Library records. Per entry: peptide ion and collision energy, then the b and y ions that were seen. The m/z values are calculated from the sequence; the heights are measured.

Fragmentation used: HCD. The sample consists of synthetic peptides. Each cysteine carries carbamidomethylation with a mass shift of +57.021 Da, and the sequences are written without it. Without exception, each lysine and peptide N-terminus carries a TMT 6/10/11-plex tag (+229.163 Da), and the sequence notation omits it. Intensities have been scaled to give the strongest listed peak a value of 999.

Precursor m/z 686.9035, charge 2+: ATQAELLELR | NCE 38
175.12 / 569 "y(1)"
288.20 / 999 "y(2)"
301.21 / 270 "b(1)"
402.26 / 130 "b(2)"
417.25 / 50 "y(3)"
486.28 / 10 "y(8)^2"
530.31 / 200 "b(3)"
601.35 / 170 "b(4)"
643.41 / 180 "y(5)"
730.39 / 539 "b(5)"
772.46 / 40 "y(6)"
843.48 / 430 "b(6)"
956.56 / 150 "b(7)"
971.55 / 60 "y(8)"
1072.60 / 140 "y(9)"
1085.60 / 190 "b(8)"
1198.69 / 40 "b(9)"

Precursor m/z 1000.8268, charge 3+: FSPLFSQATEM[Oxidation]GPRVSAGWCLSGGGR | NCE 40
175.12 / 430 "y(1)"
232.14 / 97 "y(2)"
289.16 / 75 "y(3)"
346.18 / 258 "y(4)"
377.24 / 924 "b(1)"
433.22 / 193 "y(5)"
464.27 / 999 "b(2)"
546.30 / 183 "y(6)"
561.32 / 64 "b(3)"
674.41 / 784 "b(4)"
706.33 / 140 "y(7)"
730.36 / 226 "y(14)^2"
758.88 / 462 "y(15)^2"
821.48 / 537 "b(5)"
832.39 / 75 "y(16)^2"
892.41 / 118 "y(8)"
908.51 / 269 "b(6)"
949.43 / 376 "y(9)"
1020.47 / 301 "y(10)"
1036.57 / 204 "b(7)"
1090.50 / 64 "y(21)^2"
1107.50 / 569 "y(11)"
1206.57 / 398 "y(12)"
1208.65 / 129 "b(9)"
1228.09 / 64 "b(20)^2"
1337.69 / 86 "b(10)"

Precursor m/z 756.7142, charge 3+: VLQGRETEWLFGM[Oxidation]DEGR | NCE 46
175.12 / 539 "y(1)"
232.14 / 849 "y(2)"
329.24 / 549 "b(1)"
361.18 / 999 "y(3)"
392.26 / 110 "b(5)^2"
442.32 / 360 "b(2)"
476.21 / 140 "y(4)"
507.30 / 70 "b(7)^2"
570.38 / 260 "b(3)"
571.82 / 410 "b(8)^2"
627.40 / 150 "b(4)"
664.86 / 220 "b(9)^2"
721.40 / 90 "b(10)^2"
1142.64 / 80 "b(8)"

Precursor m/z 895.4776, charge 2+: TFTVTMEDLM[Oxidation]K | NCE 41
331.22 / 799 "b(1)"
376.28 / 609 "y(1)"
478.29 / 629 "b(2)"
523.31 / 20 "y(2)"
579.33 / 999 "b(3)"
636.40 / 30 "y(3)"
678.40 / 500 "b(4)"
779.45 / 460 "b(5)"
910.49 / 120 "b(6)"
1039.53 / 150 "b(7)"
1154.56 / 450 "b(8)"
1267.64 / 40 "b(9)"

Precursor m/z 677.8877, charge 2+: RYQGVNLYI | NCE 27
295.17 / 20 "y(2)"
474.27 / 10 "b(6)^2"
530.81 / 50 "b(7)^2"
612.34 / 70 "b(8)^2"
678.38 / 999 "y(6)"
1060.61 / 10 "b(7)"

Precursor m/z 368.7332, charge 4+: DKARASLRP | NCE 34
116.07 / 531 "y(1)"
272.17 / 191 "y(2)"
310.54 / 276 "b(4)^3"
334.21 / 64 "b(5)^3"
345.20 / 808 "b(1)"
351.73 / 829 "b(2)^2"
363.23 / 234 "b(6)^3"
376.58 / 999 "y(8)^3"
385.26 / 340 "y(3)"
385.74 / 128 "y(7)^2"
387.25 / 765 "b(3)^2"
400.92 / 255 "b(7)^3"
452.95 / 42 "b(8)^3"
472.29 / 680 "y(4)"
543.32 / 595 "y(5)"
544.33 / 191 "b(6)^2"

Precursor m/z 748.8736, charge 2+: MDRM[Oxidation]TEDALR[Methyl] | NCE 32
189.13 / 599 "y(1)"
373.26 / 999 "y(3)"
476.24 / 100 "b(2)"
488.28 / 130 "y(4)"
511.26 / 110 "y(8)^2"
562.75 / 80 "b(7)^2"
617.33 / 110 "y(5)"
632.34 / 50 "b(3)"
654.81 / 50 "b(9)^2"
718.37 / 50 "y(6)"
1009.46 / 50 "b(6)"
1124.49 / 300 "b(7)"
1308.61 / 90 "b(9)"

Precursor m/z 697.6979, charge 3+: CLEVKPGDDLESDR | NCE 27
175.12 / 779 "y(1)"
377.18 / 270 "y(3)"
390.20 / 120 "b(1)"
502.22 / 40 "y(9)^2"
503.28 / 60 "b(2)"
544.83 / 939 "b(5)^2"
593.36 / 40 "b(6)^2"
619.30 / 480 "y(5)"
632.33 / 180 "b(3)"
679.38 / 839 "b(8)^2"
680.85 / 80 "y(10)^2"
730.38 / 320 "y(11)^2"
731.40 / 90 "b(4)"
734.33 / 340 "y(6)"
736.89 / 999 "b(9)^2"
793.44 / 60 "b(10)^2"
794.90 / 80 "y(12)^2"
857.96 / 350 "b(11)^2"
901.47 / 30 "b(12)^2"
958.99 / 709 "b(13)^2"
1003.43 / 190 "y(9)"

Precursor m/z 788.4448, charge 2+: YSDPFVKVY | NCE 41
393.23 / 160 "b(1)"
480.27 / 110 "b(2)"
595.29 / 999 "b(3)"
638.41 / 190 "y(3)"
648.37 / 100 "b(7)^2"
692.35 / 60 "b(4)"
697.91 / 30 "b(8)^2"
737.48 / 90 "y(4)"
839.41 / 180 "b(5)"
884.54 / 30 "y(5)"
938.48 / 100 "b(6)"
981.60 / 310 "y(6)"
1096.62 / 10 "y(7)"
1183.66 / 20 "y(8)"

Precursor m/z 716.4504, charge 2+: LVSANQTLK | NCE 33
343.25 / 999 "b(1)"
376.28 / 666 "y(1)"
442.32 / 714 "b(2)"
489.36 / 285 "y(2)"
529.35 / 333 "b(3)"
590.41 / 285 "y(3)"
600.39 / 238 "b(4)"
714.43 / 190 "b(5)"
718.47 / 190 "y(4)"
832.51 / 238 "y(5)"
842.49 / 190 "b(6)"
903.55 / 190 "y(6)"
943.54 / 190 "b(7)"
990.58 / 523 "y(7)"
1056.63 / 143 "b(8)"
1089.65 / 380 "y(8)"

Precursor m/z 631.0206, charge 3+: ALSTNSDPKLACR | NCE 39
175.12 / 110 "y(1)"
301.21 / 160 "b(1)"
335.15 / 20 "y(2)"
406.19 / 20 "y(3)"
414.29 / 100 "b(2)"
487.29 / 999 "y(6)^2"
501.32 / 70 "b(3)"
519.27 / 20 "y(4)"
602.37 / 30 "b(4)"
686.90 / 30 "b(9)^2"
716.41 / 30 "b(5)"
739.39 / 20 "y(11)^2"
795.93 / 20 "y(12)^2"
803.45 / 10 "b(6)"
858.97 / 10 "b(12)^2"
918.47 / 160 "b(7)"
973.58 / 40 "y(6)"

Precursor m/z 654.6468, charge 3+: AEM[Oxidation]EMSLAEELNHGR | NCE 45
175.12 / 330 "y(1)"
185.10 / 30 "y(3)^2"
232.14 / 250 "y(2)"
242.12 / 20 "y(4)^2"
298.67 / 30 "y(5)^2"
301.21 / 360 "b(1)"
369.20 / 210 "y(3)"
430.25 / 999 "b(2)"
483.24 / 220 "y(4)"
577.29 / 470 "b(3)"
596.33 / 290 "y(5)"
706.33 / 779 "b(4)"
725.37 / 230 "y(6)"
837.37 / 170 "b(5)"
854.41 / 210 "y(7)"
924.40 / 140 "b(6)"
925.45 / 300 "y(8)"
1038.53 / 50 "y(9)"
1108.52 / 30 "b(8)"
1125.56 / 60 "y(10)"

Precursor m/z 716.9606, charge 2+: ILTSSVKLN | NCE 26
343.25 / 629 "b(1)"
456.34 / 360 "b(2)"
557.39 / 180 "b(3)"
594.39 / 539 "b(7)^2"
603.40 / 170 "y(3)"
644.42 / 90 "b(4)"
650.93 / 999 "b(8)^2"
702.47 / 140 "y(4)"
731.45 / 140 "b(5)"
789.50 / 120 "y(5)"
830.52 / 170 "b(6)"
876.54 / 240 "y(6)"
977.58 / 529 "y(7)"
1090.67 / 839 "y(8)"

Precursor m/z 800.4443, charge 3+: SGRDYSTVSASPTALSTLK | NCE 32
317.20 / 30 "b(1)"
323.18 / 160 "b(4)^2"
376.28 / 579 "y(1)"
489.36 / 340 "y(2)"
498.75 / 60 "b(7)^2"
530.33 / 230 "y(8)^2"
548.29 / 120 "b(8)^2"
573.85 / 30 "y(9)^2"
590.41 / 410 "y(3)"
591.80 / 240 "b(9)^2"
627.32 / 430 "b(10)^2"
670.84 / 999 "b(11)^2"
677.44 / 939 "y(4)"
719.36 / 80 "b(12)^2"
769.89 / 460 "b(13)^2"
790.52 / 400 "y(5)"
805.40 / 769 "b(14)^2"
861.56 / 210 "y(6)"
861.95 / 420 "b(15)^2"
905.46 / 180 "b(16)^2"
955.99 / 40 "b(17)^2"
962.61 / 110 "y(7)"
1012.53 / 50 "b(18)^2"
1059.66 / 360 "y(8)"
1095.56 / 40 "b(8)"
1146.69 / 50 "y(9)"
1182.60 / 40 "b(9)"
1253.63 / 80 "b(10)"
1340.66 / 120 "b(11)"